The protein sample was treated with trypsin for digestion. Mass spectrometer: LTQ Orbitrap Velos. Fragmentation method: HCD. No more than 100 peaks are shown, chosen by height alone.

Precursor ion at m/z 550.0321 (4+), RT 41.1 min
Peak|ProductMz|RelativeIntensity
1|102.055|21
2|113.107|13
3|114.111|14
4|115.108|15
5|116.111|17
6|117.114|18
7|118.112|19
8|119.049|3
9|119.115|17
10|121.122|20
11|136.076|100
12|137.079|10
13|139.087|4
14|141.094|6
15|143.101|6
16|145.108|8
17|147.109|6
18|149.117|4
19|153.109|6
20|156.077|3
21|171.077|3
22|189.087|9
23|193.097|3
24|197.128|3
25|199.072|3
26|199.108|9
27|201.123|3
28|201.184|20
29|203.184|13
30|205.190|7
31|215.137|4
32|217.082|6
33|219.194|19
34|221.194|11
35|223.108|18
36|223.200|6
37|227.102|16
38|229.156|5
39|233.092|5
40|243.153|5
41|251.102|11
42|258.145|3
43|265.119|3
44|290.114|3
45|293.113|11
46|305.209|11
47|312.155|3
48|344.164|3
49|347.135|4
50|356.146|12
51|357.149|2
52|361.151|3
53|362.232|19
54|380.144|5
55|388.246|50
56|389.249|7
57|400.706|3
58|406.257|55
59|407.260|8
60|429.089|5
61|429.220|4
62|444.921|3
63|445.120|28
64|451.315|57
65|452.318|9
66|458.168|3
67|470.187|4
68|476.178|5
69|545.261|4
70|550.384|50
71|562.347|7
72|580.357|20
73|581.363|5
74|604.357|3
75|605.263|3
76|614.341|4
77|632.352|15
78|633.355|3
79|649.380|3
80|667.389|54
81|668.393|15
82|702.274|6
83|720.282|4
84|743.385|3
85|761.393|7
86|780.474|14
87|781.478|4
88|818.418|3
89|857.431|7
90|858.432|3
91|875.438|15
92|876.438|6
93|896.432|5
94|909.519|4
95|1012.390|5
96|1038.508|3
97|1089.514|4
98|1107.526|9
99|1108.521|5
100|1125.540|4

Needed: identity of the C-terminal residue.
K, lysine.

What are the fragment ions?
451.32: y1 | 580.36: y2 | 667.39: y3 | 780.47: y4 | 909.52: y5 | 896.43: y13++ | 406.26: b1 | 632.35: b3 | 761.39: b4 | 818.42: b5 | 875.44: b6 | 1038.51: b7 | 1125.54: b8 | 562.35: y2-H2O | 649.38: y3-H2O | 614.34: b3-H2O | 743.39: b4-H2O | 857.43: b6-H2O | 1107.53: b8-H2O | 604.36: a3 | 189.09: internal SE-CO | 199.07: internal SE-H2O | 199.11: internal PE-CO | 201.12: internal IS | 217.08: internal SE | 223.11: internal YS-CO | 227.10: internal PE | 233.09: internal YS-H2O | 251.10: internal YS | 265.12: internal YE-CO | 293.11: internal YE | 356.15: internal PEE | 380.14: internal SYE | 470.19: internal PEEGG | 102.06: imm. E | 136.08: imm. Y | 305.21: tag ion | 113.11: reporter ion | 114.11: reporter ion | 115.11: reporter ion | 116.11: reporter ion | 117.11: reporter ion | 118.11: reporter ion | 119.12: reporter ion | 121.12: reporter ion | 137.08: imm. Y isotope | 357.15: internal PEE isotope | 407.26: b1 isotope | 452.32: y1 isotope | 581.36: y2 isotope | 633.36: b3 isotope | 668.39: y3 isotope | 781.48: y4 isotope | 858.43: b6-H2O isotope | 876.44: b6 isotope | 1108.52: b8-H2O isotope

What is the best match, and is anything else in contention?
{"[+304.2054]-TPEEGGYSYEISEK[+304.2054]": "99%"}

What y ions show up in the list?
y1, y2, y3, y4, y5 and y13.

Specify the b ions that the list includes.
b1, b3, b4, b5, b6, b7 and b8.

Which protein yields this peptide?
Microtubule-associated protein 1B (Map1b, P15205, Rattus norvegicus), residues 1942 to 1955.